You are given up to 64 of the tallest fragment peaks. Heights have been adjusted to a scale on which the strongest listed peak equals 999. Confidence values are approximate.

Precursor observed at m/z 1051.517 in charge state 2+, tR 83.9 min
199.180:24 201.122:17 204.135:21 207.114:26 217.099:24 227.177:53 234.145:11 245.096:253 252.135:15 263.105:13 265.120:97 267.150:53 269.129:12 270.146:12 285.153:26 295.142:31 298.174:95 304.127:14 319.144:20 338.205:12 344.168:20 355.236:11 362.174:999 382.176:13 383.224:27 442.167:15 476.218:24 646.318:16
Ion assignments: 201.12: y2-CH4SO, 217.10: int(PM(ox)-CO), 245.10: int(PM(ox)), 252.14: int(PTA-H2O), 265.12: y2, 267.15: a2, 270.15: int(PTA), 285.15: int(GNL), 295.14: b2, 298.17: y3-CH4SO, 355.24: int(AILG), 362.17: y3, 382.18: b3, 476.22: y4, 646.32: y6
Peptide: FFSSFGNLSSPTAILGNPM(ox)V
Conf.: very likely
PTMs: oxidation on M19
Molecular formula: C96H144N22O29S
Monoisotopic mass: 2101.0190 Da
Cleavages seen: 6 of 19
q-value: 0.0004
Measured neutral mass: 2101.019 Da
Termini: one end was not made by the enzyme
Order not fixed by the main ion series: S4-I14, L15-G16, M19-V20

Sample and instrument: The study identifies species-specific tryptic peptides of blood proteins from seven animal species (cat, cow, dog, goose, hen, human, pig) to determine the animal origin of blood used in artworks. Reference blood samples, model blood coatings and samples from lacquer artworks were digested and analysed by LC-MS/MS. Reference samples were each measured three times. Experimental condition: extract: tryptic peptide digest. The digesting enzyme was trypsin. Instrument used: timsTOF HT.